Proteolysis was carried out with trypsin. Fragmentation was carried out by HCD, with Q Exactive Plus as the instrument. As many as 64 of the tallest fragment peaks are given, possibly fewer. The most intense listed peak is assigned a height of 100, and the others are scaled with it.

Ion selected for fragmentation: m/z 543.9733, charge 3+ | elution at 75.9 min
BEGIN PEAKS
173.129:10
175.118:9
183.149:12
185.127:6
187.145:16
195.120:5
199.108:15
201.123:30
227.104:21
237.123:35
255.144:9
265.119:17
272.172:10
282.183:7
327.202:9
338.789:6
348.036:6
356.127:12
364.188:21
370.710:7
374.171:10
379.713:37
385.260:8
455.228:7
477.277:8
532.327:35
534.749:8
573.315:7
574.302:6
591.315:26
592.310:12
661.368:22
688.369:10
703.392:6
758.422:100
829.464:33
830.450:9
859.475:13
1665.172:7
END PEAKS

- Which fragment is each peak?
  175.118 → y_1+ +R
272.172 → y_2+ +P
385.260 → y_3+ +I
532.327 → y_4+ +F
661.368 → y_5+ +E
758.422 → y_6+ +P
379.713 → y_6++
829.464 → y_7+ +A
265.119 → b_2+ +TY
364.188 → b_3+ +V
477.277 → b_4+ +L
591.315 → b_5+ +N
688.369 → b_6+ +P
255.144 → y_2-NH3+
370.710 → y_6-H2O++
237.123 → a_2+
185.127 → int LA
199.108 → int PE-CO
227.104 → int PE
282.183 → int PLA
327.202 → int VLN
374.171 → int PEF

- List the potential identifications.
  TYVLNPLAPEFIPR, 0.99